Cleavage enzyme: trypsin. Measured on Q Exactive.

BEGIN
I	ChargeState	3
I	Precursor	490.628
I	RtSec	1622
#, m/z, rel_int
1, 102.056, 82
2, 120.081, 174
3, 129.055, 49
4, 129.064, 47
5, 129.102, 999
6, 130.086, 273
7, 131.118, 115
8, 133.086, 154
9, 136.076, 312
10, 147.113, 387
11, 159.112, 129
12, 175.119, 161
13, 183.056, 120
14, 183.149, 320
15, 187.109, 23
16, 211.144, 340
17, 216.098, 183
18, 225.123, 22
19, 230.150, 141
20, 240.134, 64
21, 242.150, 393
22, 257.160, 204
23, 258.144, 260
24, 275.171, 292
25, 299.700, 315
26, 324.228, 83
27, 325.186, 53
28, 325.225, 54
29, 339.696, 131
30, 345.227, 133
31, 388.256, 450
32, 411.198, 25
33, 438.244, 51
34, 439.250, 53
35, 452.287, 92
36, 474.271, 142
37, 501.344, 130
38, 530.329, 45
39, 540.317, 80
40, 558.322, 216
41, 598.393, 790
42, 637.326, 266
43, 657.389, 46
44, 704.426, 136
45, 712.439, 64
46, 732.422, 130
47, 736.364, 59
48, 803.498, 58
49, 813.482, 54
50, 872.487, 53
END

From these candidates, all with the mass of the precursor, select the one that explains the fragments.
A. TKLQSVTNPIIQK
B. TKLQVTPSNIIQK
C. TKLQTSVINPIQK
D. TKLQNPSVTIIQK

(A)
Matched b and y ions by option: 12 for A, 5 for B, 5 for C and 5 for D.

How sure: very strong
Labelled peaks:
m/z 129.10: y1-H2O
m/z 598.39: y5
m/z 388.26: y3
m/z 242.15: int LQ
m/z 147.11: y1
m/z 211.14: int PI
m/z 183.15: int PI-CO
m/z 299.70: y5^2
m/z 275.17: y2
m/z 130.09: y1-NH3
m/z 258.14: y2-NH3
m/z 558.32: b5
m/z 257.16: y2-H2O
m/z 216.10: int QS
m/z 230.15: b2
m/z 501.34: y4
m/z 159.11: int SV-CO
m/z 452.29: int PIIQ
m/z 324.23: int PII
m/z 540.32: b5-H2O
m/z 712.44: y6
m/z 813.48: y7
m/z 325.23: b3-H2O
m/z 872.49: b8
m/z 325.19: int NPI
m/z 657.39: b6
m/z 530.33: a5
m/z 187.11: int SV